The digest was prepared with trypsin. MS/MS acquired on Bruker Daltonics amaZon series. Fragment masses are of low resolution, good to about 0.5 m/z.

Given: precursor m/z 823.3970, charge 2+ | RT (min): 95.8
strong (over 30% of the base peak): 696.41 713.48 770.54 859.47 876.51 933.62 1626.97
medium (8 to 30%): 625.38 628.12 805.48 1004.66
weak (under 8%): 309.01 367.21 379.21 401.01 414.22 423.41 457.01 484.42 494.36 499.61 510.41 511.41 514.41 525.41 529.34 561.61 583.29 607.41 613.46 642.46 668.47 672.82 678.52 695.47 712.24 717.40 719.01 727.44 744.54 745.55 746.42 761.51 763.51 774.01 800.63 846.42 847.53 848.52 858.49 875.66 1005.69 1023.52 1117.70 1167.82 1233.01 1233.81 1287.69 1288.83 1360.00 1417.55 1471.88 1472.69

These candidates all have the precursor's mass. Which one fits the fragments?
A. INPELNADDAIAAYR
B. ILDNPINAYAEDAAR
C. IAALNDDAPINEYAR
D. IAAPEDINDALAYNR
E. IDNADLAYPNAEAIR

E - IDNADLAYPNAEAIR. How many b and y ions does each candidate match? 1 for A, 2 for B, 4 for C, 3 for D and 13 for E.

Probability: 99%
What each peak is:
770.54  y7
933.62  y8
1004.66  y9
1117.70  y10
414.22  b4
529.34  b5
642.46  b6
713.48  b7
876.51  b8
1287.69  b12
1471.88  b14
625.38  b6-NH3
695.47  b7-H2O
696.41  b7-NH3
858.49  b8-H2O
859.47  b8-NH3
848.52  a8
1005.69  y9 isotope